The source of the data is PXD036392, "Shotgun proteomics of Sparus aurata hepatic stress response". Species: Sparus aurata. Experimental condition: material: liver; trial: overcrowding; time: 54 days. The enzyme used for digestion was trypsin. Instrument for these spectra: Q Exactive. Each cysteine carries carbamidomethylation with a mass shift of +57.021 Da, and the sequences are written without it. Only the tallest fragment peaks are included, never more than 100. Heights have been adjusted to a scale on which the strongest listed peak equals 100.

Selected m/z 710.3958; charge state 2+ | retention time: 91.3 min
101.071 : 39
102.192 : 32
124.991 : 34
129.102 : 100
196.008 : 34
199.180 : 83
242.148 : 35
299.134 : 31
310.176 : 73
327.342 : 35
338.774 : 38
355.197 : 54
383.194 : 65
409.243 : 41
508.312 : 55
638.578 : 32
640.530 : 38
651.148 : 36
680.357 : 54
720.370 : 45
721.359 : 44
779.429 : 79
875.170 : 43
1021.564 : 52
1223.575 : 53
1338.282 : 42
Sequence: QTGILQVGDVVYK, very likely
Chemical formula: C64H106N16O20
Monoisotopic mass: 1418.7769 Da
Share of listed intensity explained: 40%
Bonds covered: 5 of 12
Protein's organism: Sparus aurata
Labelled peaks: 101.071 (a(1)), 129.102 (y(1)-H2O), 310.176 (y(2)), 383.194 (b(4)-NH3), 409.243 (y(3)), 508.312 (y(4)), 680.357 (y(6)), 779.429 (y(7))